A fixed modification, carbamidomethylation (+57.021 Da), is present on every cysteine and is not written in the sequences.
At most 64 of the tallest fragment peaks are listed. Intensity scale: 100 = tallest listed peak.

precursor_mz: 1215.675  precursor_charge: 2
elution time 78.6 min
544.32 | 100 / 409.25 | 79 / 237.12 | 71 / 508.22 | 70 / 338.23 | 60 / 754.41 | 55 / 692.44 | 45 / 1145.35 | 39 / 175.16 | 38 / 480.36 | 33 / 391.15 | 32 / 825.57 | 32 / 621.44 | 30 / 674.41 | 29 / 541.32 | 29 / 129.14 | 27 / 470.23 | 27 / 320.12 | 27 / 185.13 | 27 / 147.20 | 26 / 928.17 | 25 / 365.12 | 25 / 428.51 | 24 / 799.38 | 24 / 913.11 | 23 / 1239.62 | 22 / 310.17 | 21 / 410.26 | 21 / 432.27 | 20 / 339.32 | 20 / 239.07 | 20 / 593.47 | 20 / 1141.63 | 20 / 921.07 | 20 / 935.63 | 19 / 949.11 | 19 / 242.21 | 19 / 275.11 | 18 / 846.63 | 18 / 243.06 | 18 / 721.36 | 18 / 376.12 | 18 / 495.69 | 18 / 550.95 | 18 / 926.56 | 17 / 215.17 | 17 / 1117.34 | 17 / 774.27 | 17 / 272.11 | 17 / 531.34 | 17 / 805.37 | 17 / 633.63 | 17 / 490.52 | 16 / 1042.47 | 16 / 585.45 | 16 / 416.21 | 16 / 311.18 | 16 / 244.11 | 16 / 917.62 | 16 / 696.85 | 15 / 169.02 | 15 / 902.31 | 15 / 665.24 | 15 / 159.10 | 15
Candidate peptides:
1. VHTAVLAGADPVIM[+15.9949]LTAPIPATQK (confidence 99%)
Modified residues: oxidation on M14 | Bonds covered: 14 of 23 | Protein: Acyl-CoA dehydrogenase (MSMEG_5199, A0R2Q7) | Order not fixed by the main ion series: V1-H2, G8-D10, P11-L15, P18-I19, P20-A21
Annotation:
y(1)-H2O: 129.14
y(1): 147.20
b(2): 237.12
y(2): 275.11
a(3): 310.17
b(3)-H2O: 320.12
b(3): 338.23
y(3): 376.12
b(4)-H2O: 391.15
b(4): 409.25
b(4) M+1: 410.26
a(5): 480.36
b(5): 508.22
y(5): 544.32
a(6): 593.47
b(6): 621.44
b(7)-H2O: 674.41
b(7): 692.44
y(7): 754.41
y(8): 825.57
y(9): 926.56
b(10): 935.63

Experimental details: The biological source of the sample is Mycolicibacterium smegmatis. Recorded for this sample: material: whole cells; medium: Middlebrook 7H9; time: mid-exponential phase (OD600 0.8); genotype: nagA deletion mutant. Digestion was done with trypsin. The measurements were made on Orbitrap Fusion. Fragments were measured at unit resolution, so match them within 0.5 m/z.